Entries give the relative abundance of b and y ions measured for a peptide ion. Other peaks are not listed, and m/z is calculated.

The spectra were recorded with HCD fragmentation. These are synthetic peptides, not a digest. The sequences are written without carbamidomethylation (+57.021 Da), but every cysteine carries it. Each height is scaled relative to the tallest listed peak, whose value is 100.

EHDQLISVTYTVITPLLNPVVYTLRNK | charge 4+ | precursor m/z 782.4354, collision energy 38
147.113 (7.0%) (y1)
261.156 (6.0%) (y2)
267.109 (19.0%) (b2)
368.685 (1.0%) (b6++)
382.136 (12.0%) (b3)
397.730 (2.0%) (y6++)
412.201 (3.0%) (b7++)
417.257 (5.0%) (y3)
509.640 (2.0%) (y13+++)
510.194 (27.0%) (b4)
512.259 (10.0%) (b9++)
530.341 (6.0%) (y4)
545.324 (15.0%) (y9++)
602.346 (6.0%) (y10++)
623.278 (50.0%) (b5)
631.389 (16.0%) (y5)
644.314 (2.0%) (b11++)
658.888 (6.0%) (y11++)
715.430 (4.0%) (y12++)
736.362 (49.0%) (b6)
763.956 (32.0%) (y13++)
794.452 (35.0%) (y6)
814.480 (12.0%) (y14++)
823.394 (16.0%) (b7)
871.022 (2.0%) (y15++)
893.520 (31.0%) (y7)
922.463 (18.0%) (b8)
992.589 (10.0%) (y8)
1023.511 (11.0%) (b9)
1089.641 (100.0%) (y9)
1203.684 (48.0%) (y10)
1287.622 (2.0%) (b11)
1316.769 (17.0%) (y11)
1429.853 (5.0%) (y12)
1430.813 (3.0%) (y25++)
1526.905 (15.0%) (y13)
1627.953 (2.0%) (y14)

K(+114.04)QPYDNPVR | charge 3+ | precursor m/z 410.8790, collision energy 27
175.119 (20.0%) (y1)
186.106 (2.0%) (b2++)
186.124 (39.0%) (y3++)
234.632 (3.0%) (b3++)
243.145 (4.0%) (y4++)
274.187 (18.0%) (y2)
316.164 (2.0%) (b4++)
371.204 (32.0%) (b2)
371.240 (100.0%) (y3)
373.677 (3.0%) (b5++)
430.717 (47.0%) (y7++)
468.257 (15.0%) (b3)
479.225 (2.0%) (b7++)
485.283 (51.0%) (y4)
600.310 (70.0%) (y5)
631.320 (10.0%) (b4)
746.347 (24.0%) (b5)
763.373 (24.0%) (y6)
860.426 (37.0%) (y7)

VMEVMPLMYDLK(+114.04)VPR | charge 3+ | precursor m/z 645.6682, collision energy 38
175.119 (14.0%) (y1)
231.116 (39.0%) (b2)
272.172 (48.0%) (y2)
360.159 (62.0%) (b3)
363.735 (4.0%) (y5++)
371.240 (28.0%) (y3)
459.227 (11.0%) (b4)
590.268 (6.0%) (b5)
613.378 (43.0%) (y4)
624.842 (2.0%) (y9++)
673.368 (19.0%) (y10++)
687.320 (3.0%) (b6)
726.462 (73.0%) (y5)
738.889 (3.0%) (y11++)
800.404 (3.0%) (b7)
841.489 (72.0%) (y6)
1004.552 (100.0%) (y7)
1135.593 (84.0%) (y8)
1248.677 (25.0%) (y9)
1345.730 (61.0%) (y10)
1476.770 (3.0%) (y11)

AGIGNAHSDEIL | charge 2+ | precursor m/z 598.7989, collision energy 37
129.066 (3.0%) (b2)
132.102 (32.0%) (y1)
242.150 (11.0%) (b3)
245.186 (9.0%) (y2)
299.171 (4.0%) (b4)
484.251 (3.0%) (b6)
621.310 (15.0%) (b7)
708.342 (6.0%) (b8)
713.346 (3.0%) (y6)
823.369 (20.0%) (b9)
898.427 (4.0%) (y8)
952.412 (100.0%) (b10)
955.448 (11.0%) (y9)
1065.496 (15.0%) (b11)

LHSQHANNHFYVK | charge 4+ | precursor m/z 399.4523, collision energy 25
147.113 (34.0%) (y1)
246.181 (17.0%) (y2)
251.150 (41.0%) (b2)
278.660 (14.0%) (y4++)
302.154 (13.0%) (b5++)
337.672 (5.0%) (b6++)
347.165 (12.0%) (b9+++)
377.189 (13.0%) (y9+++)
394.694 (15.0%) (b7++)
396.188 (18.0%) (b10+++)
404.211 (2.0%) (y6++)
409.245 (34.0%) (y3)
448.886 (76.0%) (y11+++)
450.543 (17.0%) (b11+++)
451.715 (27.0%) (b8++)
461.233 (16.0%) (y7++)
466.241 (8.0%) (b4)
483.565 (2.0%) (b12+++)
494.573 (100.0%) (y12+++)
496.751 (41.0%) (y8++)
520.244 (42.0%) (b9++)
556.313 (40.0%) (y4)
565.281 (28.0%) (y9++)
593.779 (18.0%) (b10++)
603.300 (3.0%) (b5)
672.826 (8.0%) (y11++)
675.310 (7.0%) (b11++)
693.372 (2.0%) (y5)
807.415 (2.0%) (y6)
902.423 (6.0%) (b8)
921.458 (4.0%) (y7)

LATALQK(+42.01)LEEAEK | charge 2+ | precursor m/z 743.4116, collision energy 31
147.113 (20.0%) (y1)
185.128 (60.0%) (b2)
276.155 (14.0%) (y2)
286.176 (50.0%) (b3)
347.193 (28.0%) (y3)
357.213 (35.0%) (b4)
470.297 (12.0%) (b5)
476.235 (37.0%) (y4)
508.767 (12.0%) (y8++)
565.309 (27.0%) (y9++)
598.356 (5.0%) (b6)
600.827 (4.0%) (y10++)
605.278 (50.0%) (y5)
651.351 (9.0%) (y11++)
686.870 (2.0%) (y12++)
718.362 (74.0%) (y6)
768.461 (7.0%) (b7)
881.545 (3.0%) (b8)
888.467 (100.0%) (y7)
1016.526 (96.0%) (y8)
1129.610 (79.0%) (y9)
1139.631 (1.0%) (b10)
1200.647 (44.0%) (y10)
1301.695 (33.0%) (y11)
1372.732 (9.0%) (y12)

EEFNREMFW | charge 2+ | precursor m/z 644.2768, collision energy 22
205.097 (100.0%) (y1)
259.092 (15.0%) (b2)
352.166 (72.0%) (y2)
403.177 (1.0%) (b6++)
406.161 (2.0%) (b3)
468.698 (5.0%) (b7++)
483.206 (4.0%) (y3)
515.234 (5.0%) (y7++)
542.232 (12.0%) (b8++)
612.249 (3.0%) (y4)
676.305 (4.0%) (b5)
768.350 (5.0%) (y5)
805.348 (9.0%) (b6)
882.393 (10.0%) (y6)
936.388 (54.0%) (b7)
1029.461 (24.0%) (y7)
1083.456 (76.0%) (b8)

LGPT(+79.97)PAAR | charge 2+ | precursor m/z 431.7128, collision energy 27
171.113 (8.0%) (b2)
175.119 (5.0%) (y1)
207.627 (3.0%) (y4++)
246.156 (2.0%) (y2)
268.166 (1.0%) (b3)
317.193 (3.0%) (y3)
346.660 (100.0%) (y6++)
375.171 (65.0%) (y7++)
414.246 (91.0%) (y4)
449.180 (3.0%) (b4)
692.313 (7.0%) (y6)
749.334 (14.0%) (y7)

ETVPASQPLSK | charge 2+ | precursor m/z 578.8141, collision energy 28
147.113 (1.0%) (y1)
231.098 (13.0%) (b2)
234.145 (3.0%) (y2)
330.166 (3.0%) (b3)
414.235 (100.0%) (y8++)
444.282 (16.0%) (y4)
463.769 (9.0%) (y9++)
572.340 (2.0%) (y5)
659.372 (11.0%) (y6)
730.409 (9.0%) (y7)
827.462 (88.0%) (y8)
926.531 (4.0%) (y9)

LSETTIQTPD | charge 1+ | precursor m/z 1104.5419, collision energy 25
231.098 (30.0%) (y2)
330.166 (1.0%) (b3)
332.145 (11.0%) (y3)
431.214 (7.0%) (b4)
460.204 (29.0%) (y4)
532.261 (29.0%) (b5)
573.288 (9.0%) (y5)
645.345 (32.0%) (b6)
674.336 (6.0%) (y6)
773.404 (42.0%) (b7)
775.383 (3.0%) (y7)
874.452 (100.0%) (b8)
904.426 (1.0%) (y8)
971.504 (3.0%) (b9)